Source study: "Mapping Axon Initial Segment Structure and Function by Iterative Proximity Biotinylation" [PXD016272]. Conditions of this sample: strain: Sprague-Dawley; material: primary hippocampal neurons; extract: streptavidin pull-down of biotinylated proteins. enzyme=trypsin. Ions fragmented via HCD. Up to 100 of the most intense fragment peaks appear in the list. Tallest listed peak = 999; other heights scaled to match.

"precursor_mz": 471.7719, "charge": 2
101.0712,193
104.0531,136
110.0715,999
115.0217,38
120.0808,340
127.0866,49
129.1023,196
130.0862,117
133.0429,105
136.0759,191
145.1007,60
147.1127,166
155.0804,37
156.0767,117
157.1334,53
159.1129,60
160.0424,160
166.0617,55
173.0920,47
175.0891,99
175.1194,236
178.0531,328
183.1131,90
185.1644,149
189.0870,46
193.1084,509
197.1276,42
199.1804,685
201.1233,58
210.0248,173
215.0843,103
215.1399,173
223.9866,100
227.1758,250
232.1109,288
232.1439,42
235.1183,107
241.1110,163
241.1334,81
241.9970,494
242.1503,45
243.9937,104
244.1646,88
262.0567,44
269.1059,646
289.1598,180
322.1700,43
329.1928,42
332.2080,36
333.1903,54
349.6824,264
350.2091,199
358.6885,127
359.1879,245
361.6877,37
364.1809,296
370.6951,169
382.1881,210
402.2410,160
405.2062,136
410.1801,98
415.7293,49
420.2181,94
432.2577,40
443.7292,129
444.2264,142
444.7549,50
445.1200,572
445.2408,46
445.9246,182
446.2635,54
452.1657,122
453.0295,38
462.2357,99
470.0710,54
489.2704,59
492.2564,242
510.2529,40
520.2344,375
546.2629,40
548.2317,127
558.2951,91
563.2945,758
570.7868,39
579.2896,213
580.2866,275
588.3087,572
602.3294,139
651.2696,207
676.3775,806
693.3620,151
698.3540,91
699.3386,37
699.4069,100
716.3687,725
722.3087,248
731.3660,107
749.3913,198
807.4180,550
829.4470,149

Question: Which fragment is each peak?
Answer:
* 175.12 = y1
* 232.14 = y2
* 289.16 = y3
* 402.24 = y4
* 588.31 = y6
* 716.37 = y7
* 358.69 = y7²⁺
* 829.45 = y8
* 227.18 = b2
* 698.35 = y7-H2O
* 699.34 = y7-NH3
* 349.68 = y7-H2O²⁺
* 199.18 = a2
* 101.07 = immonium Q

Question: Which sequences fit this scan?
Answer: ILQGELGGR
Assignment confidence: very strong
Probable co-eluting peptide: ASHNIGIAMDTER (3+, m/z 472.23): y3 405.21, b4 410.18, y4 520.23, b6 580.29, y6 722.31